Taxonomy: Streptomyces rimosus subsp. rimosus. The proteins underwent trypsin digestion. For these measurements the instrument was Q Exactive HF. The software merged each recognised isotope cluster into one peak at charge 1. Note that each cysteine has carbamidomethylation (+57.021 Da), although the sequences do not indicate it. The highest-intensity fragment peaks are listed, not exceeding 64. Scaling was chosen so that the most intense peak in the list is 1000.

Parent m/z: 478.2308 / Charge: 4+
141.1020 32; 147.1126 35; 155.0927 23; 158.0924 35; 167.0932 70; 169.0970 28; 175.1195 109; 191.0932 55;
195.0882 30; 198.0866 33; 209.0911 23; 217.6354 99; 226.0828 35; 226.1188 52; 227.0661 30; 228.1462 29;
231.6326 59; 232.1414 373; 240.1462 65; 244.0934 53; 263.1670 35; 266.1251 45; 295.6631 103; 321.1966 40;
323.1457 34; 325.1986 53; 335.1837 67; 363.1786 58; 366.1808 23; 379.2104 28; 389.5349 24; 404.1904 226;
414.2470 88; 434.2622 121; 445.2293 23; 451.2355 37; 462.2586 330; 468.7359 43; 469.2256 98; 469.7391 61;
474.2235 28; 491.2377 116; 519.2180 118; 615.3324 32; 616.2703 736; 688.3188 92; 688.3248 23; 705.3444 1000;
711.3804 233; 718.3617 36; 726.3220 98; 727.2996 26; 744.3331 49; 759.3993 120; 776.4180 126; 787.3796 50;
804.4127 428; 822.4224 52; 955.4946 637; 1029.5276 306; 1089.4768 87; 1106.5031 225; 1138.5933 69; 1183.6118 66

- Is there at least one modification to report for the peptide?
  None to report.

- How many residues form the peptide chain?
  It contains 18 residues.

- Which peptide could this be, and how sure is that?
  RAPHQDVPAGHQPDGDGR
Estimated confidence: high, 99%

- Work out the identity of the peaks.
  705.34 → b6
616.27 → y6
804.41 → b7
232.14 → y2
462.26 → b4
1029.53 → b10
404.19 → y4
1106.50 → y11
776.42 → a7
434.26 → a4
519.22 → y5
491.24 → internal PAGHQ
175.12 → y1
295.66 → b5 2+
726.32 → y7-H2O
688.32 → b6-NH3
1089.48 → y11-NH3
167.09 → internal GH-CO
231.63 → b4 2+
363.18 → internal PHQ
244.09 → internal QD
325.20 → b3
226.12 → internal QP
787.38 → b7-NH3
744.33 → y7
266.13 → internal HQ
451.24 → b8 2+
158.09 → y1-NH3
323.15 → internal GHQ
141.10 → internal AP-CO
195.09 → internal GH
228.15 → b2
169.10 → internal AP
727.30 → y7-NH3
389.53 → b11 3+
445.23 → b4-NH3

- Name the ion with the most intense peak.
  That peak, m/z 705.3444, is b6: the first 6 residues (RAPHQD), charge 1+.

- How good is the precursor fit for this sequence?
  Referenced to the computed m/z of 478.2308, the error is +0.1 ppm.

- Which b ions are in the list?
  b2, b3, b4, b5, b6, b7, b8, b10 and b11.

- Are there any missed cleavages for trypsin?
  The number of missed sites is 1: after R1.